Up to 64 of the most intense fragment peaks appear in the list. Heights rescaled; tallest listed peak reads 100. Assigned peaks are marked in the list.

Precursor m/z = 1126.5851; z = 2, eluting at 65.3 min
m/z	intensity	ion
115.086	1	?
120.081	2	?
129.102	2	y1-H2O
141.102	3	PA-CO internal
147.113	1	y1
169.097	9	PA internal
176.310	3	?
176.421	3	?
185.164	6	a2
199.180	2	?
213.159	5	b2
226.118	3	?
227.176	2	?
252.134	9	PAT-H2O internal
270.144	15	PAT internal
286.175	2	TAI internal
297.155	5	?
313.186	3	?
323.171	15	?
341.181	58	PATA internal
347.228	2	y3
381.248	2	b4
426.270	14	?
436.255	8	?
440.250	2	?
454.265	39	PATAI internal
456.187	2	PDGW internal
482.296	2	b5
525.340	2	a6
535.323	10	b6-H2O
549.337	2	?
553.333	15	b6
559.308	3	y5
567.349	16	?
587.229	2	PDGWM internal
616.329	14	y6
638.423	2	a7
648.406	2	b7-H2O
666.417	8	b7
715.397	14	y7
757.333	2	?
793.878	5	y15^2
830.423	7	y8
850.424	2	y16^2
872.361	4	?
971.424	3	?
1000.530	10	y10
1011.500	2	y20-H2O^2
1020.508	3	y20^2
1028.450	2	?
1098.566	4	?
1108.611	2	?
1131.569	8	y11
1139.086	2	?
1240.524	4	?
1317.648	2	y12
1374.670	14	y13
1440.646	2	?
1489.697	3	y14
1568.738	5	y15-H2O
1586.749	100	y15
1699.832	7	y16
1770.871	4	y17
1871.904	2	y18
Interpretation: IVPATAIPDGWMGLDVGPDSIK
Estimated confidence: almost certain, 99%
Other candidates: none
Modifications: none | Molecular formula: C102H162N24O31S | Theoretical neutral mass: 2251.1559 Da | Cleavages seen: 16 of 21 | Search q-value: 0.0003 | Precursor neutral mass: 2251.156 Da | Residues whose order the peaks leave open: I1-V2, P3-A4, G13-L14, P18-D19, S20-I21

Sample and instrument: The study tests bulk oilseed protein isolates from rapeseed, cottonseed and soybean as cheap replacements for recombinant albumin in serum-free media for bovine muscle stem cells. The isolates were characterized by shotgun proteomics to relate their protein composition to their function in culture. Sample conditions: organism: Brassica napus; material: rapeseed protein isolate; extract: alkaline extraction, acid precipitation, soluble at pH 7.2, ultrafiltration 3 kDa. The peptides result from digestion with trypsin. The instrument in this experiment was Orbitrap Exploris 480; ions were fragmented by HCD.